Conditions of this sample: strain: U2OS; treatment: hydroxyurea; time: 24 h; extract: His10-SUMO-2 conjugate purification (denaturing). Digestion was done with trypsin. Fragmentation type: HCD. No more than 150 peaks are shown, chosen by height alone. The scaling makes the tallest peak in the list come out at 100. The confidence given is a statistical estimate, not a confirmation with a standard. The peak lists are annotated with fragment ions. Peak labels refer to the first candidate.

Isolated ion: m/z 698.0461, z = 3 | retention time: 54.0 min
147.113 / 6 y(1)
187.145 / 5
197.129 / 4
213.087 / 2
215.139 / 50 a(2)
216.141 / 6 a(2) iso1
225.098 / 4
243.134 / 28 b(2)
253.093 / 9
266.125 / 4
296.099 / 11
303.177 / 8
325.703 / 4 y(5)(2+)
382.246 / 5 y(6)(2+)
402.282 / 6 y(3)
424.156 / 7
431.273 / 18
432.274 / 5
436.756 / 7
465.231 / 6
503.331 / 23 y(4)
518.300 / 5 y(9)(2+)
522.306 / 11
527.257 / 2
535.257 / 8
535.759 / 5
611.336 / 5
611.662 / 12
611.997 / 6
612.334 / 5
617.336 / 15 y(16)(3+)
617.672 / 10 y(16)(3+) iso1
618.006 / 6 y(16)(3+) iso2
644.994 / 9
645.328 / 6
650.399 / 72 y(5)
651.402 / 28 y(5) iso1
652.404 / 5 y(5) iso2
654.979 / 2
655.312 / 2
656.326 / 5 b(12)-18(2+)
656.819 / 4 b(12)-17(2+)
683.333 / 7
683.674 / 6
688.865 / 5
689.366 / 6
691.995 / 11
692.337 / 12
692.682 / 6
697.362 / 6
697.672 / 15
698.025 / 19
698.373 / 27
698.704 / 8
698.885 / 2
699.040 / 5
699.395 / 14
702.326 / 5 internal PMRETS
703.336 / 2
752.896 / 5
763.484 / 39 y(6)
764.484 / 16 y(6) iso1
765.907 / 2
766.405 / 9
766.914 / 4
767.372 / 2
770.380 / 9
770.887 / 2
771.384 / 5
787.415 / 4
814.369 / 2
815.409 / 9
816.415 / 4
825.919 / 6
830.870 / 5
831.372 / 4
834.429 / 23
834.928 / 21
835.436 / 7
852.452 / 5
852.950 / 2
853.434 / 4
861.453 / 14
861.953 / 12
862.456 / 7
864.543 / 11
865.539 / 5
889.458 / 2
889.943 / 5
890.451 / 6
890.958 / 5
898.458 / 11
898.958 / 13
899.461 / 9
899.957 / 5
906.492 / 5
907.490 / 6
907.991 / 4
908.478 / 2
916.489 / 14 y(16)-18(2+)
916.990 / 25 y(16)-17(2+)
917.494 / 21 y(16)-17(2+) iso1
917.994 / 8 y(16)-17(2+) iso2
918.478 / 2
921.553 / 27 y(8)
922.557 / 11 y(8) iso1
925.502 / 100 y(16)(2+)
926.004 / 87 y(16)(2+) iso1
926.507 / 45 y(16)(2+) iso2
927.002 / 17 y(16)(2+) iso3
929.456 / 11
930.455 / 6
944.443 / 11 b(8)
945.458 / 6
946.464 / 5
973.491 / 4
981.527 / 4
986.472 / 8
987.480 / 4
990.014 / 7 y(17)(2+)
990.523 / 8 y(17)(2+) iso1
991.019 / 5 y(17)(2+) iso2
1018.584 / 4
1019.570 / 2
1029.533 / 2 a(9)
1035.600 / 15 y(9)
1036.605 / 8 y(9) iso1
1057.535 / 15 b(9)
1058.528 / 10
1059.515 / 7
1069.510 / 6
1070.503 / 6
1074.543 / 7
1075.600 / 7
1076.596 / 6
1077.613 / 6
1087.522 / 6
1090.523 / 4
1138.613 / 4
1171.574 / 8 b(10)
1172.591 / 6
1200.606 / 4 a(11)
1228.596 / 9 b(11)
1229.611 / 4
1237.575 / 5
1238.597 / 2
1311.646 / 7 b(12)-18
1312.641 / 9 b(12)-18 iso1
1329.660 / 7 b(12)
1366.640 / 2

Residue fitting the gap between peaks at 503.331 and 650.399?
The gap comes to 147.068. The residue that fits is phenylalanine (F), residue mass 147.068.

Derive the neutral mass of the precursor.
Applying (m/z − 1.00728) × 3 yields 2091.116 Da.

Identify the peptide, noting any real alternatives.
IEPMRETSLNGTIFTVRK (high)